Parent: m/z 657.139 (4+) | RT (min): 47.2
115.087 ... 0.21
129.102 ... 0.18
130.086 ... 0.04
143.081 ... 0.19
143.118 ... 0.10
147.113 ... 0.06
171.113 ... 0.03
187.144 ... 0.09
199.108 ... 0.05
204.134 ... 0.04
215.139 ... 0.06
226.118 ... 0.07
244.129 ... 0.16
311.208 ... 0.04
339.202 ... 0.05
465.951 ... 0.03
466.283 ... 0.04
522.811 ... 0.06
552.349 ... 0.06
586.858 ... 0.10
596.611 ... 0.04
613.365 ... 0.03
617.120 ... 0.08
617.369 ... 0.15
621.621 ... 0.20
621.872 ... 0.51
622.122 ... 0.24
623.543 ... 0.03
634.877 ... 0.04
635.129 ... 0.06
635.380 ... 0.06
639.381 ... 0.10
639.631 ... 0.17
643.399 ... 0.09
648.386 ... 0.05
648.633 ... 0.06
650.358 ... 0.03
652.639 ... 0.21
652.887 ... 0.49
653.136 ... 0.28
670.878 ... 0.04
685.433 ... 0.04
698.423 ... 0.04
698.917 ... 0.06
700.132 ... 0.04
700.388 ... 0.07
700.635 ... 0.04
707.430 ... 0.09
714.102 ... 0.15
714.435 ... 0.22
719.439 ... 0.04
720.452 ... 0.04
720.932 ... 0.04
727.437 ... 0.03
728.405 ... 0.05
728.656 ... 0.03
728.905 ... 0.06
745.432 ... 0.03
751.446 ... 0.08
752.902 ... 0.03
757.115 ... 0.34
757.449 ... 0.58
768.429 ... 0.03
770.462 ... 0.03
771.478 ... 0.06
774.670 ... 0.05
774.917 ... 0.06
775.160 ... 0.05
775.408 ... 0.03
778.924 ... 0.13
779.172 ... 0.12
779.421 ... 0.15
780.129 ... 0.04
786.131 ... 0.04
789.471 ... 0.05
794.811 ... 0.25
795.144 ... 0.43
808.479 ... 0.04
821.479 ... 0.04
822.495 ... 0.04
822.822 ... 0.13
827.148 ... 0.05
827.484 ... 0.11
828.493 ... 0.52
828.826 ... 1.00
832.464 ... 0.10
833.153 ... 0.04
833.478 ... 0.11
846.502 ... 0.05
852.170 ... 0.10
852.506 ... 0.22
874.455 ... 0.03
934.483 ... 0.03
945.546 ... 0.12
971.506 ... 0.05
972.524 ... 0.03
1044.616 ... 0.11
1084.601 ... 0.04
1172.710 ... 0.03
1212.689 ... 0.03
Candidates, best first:
1) AATLESLRELKQLKVLSLRSNAGK, 99%
Mods: none
Chemical formula: C114H205N35O35
Calculated monoisotopic mass: 2624.5337 Da
Share of listed intensity explained: 74%
From protein: Volume-regulated anion channel subunit LRRC8E (LRRC8E, Q6NSJ5)
Organism: Homo sapiens
Measured neutral mass: 2624.527 Da
Ions assigned: 115.087 -> a_2, 129.102 -> y_1-H2O, 130.086 -> y_1-NH3, 143.081 -> b_2, 147.113 -> y_1, 204.134 -> y_2, 226.118 -> b_3-H2O, 244.129 -> b_3, 339.202 -> b_4-H2O, 522.811 -> y_10^2, 552.349 -> y_15^3, 586.858 -> y_11^2, 621.621 -> y_22^4, 621.872 -> y_22^4 isotope, 622.122 -> y_22^4 2nd isotope, 639.381 -> y_23^4, 639.631 -> y_23^4 isotope, 643.399 -> y_12^2, 652.639 -> p-H2O^4, 652.887 -> p-NH3^4, 653.136 -> p-NH3^4 isotope, 670.878 -> b_12^2, 698.423 -> y_13-H2O^2, 698.917 -> y_13-NH3^2, 707.430 -> y_13^2, 714.102 -> y_19^3, 714.435 -> y_19^3 isotope, 728.405 -> y_7-NH3, 745.432 -> y_7, 757.115 -> y_20^3, 757.449 -> y_20^3 isotope, 771.478 -> y_14^2, 794.811 -> y_21^3, 795.144 -> y_21^3 isotope, 827.148 -> b_23^3, 827.484 -> b_23^3 isotope, 828.493 -> y_22^3, 828.826 -> y_22^3 isotope, 832.464 -> y_8, 852.170 -> y_23^3, 852.506 -> y_23^3 isotope, 945.546 -> y_9, 971.506 -> b_9, 1044.616 -> y_10, 1084.601 -> b_10, 1172.710 -> y_11, 1212.689 -> b_11

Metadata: The sample was prepared from Homo sapiens. Proteins were digested with trypsin. The spectra were recorded with HCD fragmentation.